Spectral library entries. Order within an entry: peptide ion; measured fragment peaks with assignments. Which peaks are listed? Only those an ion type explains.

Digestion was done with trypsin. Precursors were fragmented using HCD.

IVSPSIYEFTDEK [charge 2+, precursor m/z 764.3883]
120.081; 100 "immonium F"
129.102; 20 "y1-H2O+"
130.087; 14 "y1-NH3+"
136.076; 38 "immonium Y"
147.113; 20 "y1+"
185.165; 84 "a2+"
213.160; 47 "b2+"
254.113; 13 "internal SPS-H2O"
258.145; 12 "y2-H2O+"
272.125; 8 "internal SPS"
276.156; 13 "y2+"
280.166; 7 "internal PSI-H2O"
298.177; 19 "internal PSI"
300.192; 10 "b3+"
492.229; 12 "y4+"
590.284; 6 "internal PSIYE"
614.791; 14 "y10++"
639.299; 20 "y5+"
658.301; 7 "y11++"
768.345; 14 "y6+"
931.405; 34 "y7+"
1044.484; 11 "y8+"
1131.524; 21 "y9+"
1228.578; 27 "y10+"
1315.603; 28 "y11+"
Match probability: 0.90

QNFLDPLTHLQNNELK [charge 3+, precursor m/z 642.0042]
147.113; 36 "y1+"
183.149; 16 "internal PL-CO"
201.124; 13 "internal LD-CO"
211.144; 15 "internal PL"
213.087; 8 "internal DP"
223.156; 10 "internal HL-CO"
225.099; 29 "b2-H2O+"
226.082; 25 "b2-NH3+"
229.119; 10 "internal LD"
233.165; 15 "internal FL-CO"
239.114; 14 "internal TH"
243.110; 19 "b2+"
251.150; 15 "internal HL"
260.197; 28 "y2+"
261.160; 8 "internal FL"
312.191; 9 "internal PLT"
326.172; 8 "internal LDP"
372.172; 12 "b3-H2O+"
373.151; 35 "b3-NH3+"
376.187; 11 "internal FLD"
390.181; 7 "b3+"
485.252; 9 "b4-H2O+"
498.265; 19 "y8++"
524.766; 14 "b9-H2O++"
548.793; 22 "y9++"
562.337; 11 "internal PLTHL"
600.279; 48 "b5-H2O+"
617.329; 13 "y5+"
635.998; 10 "p-H2O+++"
636.337; 17 "p-H2O+++ M+1"
644.854; 13 "y11-H2O++"
645.358; 14 "y11-H2O++ M+1"
653.861; 100 "y11++"
711.378; 23 "y12++"
728.363; 12 "y6-NH3+"
745.384; 31 "y6+"
767.909; 11 "y13++"
841.446; 8 "y14++"
841.951; 10 "y14++ M+1"
858.468; 36 "y7+"
911.458; 8 "b8-H2O+"
995.528; 30 "y8+"
1048.510; 13 "b9-H2O+"
1096.578; 25 "y9+"
1161.610; 8 "b10-H2O+"
1306.708; 10 "y11+"
Match probability: 0.99

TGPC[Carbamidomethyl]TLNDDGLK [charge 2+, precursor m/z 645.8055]
129.102; 54 "y1-H2O+"
130.086; 38 "y1-NH3+"
131.082; 21 "a2+"
133.043; 19 "immonium C(cam)"
147.113; 79 "y1+"
159.077; 32 "b2+"
228.134; 13 "a3+"
238.119; 8 "b3-H2O+"
260.200; 7 "y2+"
317.217; 35 "y3+"
359.140; 10 "internal PC[Carbamidomethyl]T"
432.248; 23 "y4+"
547.275; 15 "y5+"
558.261; 11 "y10-NH3++"
566.768; 100 "y10++"
637.297; 7 "p-NH3++"
661.313; 41 "y6+"
774.394; 28 "y7+"
875.448; 70 "y8+"
1018.467; 15 "y9-NH3+"
1035.479; 36 "y9+"
1132.520; 11 "y10+"
Match probability: 0.99